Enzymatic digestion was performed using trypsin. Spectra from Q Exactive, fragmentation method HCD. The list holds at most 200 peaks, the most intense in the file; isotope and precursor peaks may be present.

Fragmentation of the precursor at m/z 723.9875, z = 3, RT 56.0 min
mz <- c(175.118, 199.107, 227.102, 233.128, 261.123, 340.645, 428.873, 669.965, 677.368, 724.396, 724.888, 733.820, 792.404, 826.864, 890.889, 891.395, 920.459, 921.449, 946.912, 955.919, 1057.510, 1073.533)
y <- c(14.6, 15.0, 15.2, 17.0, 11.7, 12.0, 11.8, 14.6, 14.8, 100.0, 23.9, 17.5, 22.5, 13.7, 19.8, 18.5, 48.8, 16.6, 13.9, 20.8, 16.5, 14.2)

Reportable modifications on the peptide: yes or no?
No, nothing to report.

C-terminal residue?
R, arginine.

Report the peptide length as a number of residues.
Peptide length = 17 residues.

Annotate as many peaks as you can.
175.118	y1 +R
677.368	y5
792.404	y6 +D
920.459	y7 +Q
1057.510	y8 +H
733.820	y11(2+) +MDY
826.864	y12(2+) +W
890.889	y14(2+) +GA
261.123	b2 +YP
946.912	y15-NH3(2+)
233.128	a2
199.107	internal-PE-CO
227.102	internal-PE
891.395	y14(2+)+i

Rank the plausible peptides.
YPEGAWMDYHQDFNLQR, 99%

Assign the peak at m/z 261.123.
The ion b2 accounts for m/z 261.123: the first 2 residues (YP), charge 1+.

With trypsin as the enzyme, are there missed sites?
No, none.

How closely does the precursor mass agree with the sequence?
The m/z should be 723.9864 in theory, so the error is +1.5 ppm.

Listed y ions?
y1, y5, y6, y7, y8, y11, y12 and y14.